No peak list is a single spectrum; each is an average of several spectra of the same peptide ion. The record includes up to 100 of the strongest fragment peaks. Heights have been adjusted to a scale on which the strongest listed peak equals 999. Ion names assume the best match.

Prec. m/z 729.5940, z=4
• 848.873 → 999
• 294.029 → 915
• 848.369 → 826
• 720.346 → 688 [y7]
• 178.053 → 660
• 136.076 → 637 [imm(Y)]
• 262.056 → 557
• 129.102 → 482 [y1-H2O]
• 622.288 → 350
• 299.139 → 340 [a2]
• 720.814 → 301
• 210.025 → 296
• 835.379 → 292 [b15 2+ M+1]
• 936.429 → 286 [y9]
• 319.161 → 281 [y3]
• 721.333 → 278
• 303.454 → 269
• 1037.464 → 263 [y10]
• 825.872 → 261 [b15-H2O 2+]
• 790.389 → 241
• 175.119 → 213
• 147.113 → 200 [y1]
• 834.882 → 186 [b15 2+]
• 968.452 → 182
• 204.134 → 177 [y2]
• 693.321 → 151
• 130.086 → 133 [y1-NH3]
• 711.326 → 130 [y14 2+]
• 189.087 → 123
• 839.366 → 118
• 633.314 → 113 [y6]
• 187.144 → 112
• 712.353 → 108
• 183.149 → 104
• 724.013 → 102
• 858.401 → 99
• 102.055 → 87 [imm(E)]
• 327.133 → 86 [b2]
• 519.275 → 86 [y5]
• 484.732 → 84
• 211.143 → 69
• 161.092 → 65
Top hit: YYGEKVENKN(deam)PGNSSPITSESNTVDGK, long shot; else YYGEKVENKNPGN(deam)SSPITSESNTVDGK, long shot; else YYGEKVEN(deam)KNPGNSSPITSESNTVDGK, long shot
Protein match: Colicin I receptor (cirA, P17315) | Residues: 294-320 | Species: Escherichia coli

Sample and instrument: The analysed material came from Escherichia coli. The experiment used HCD for fragmentation.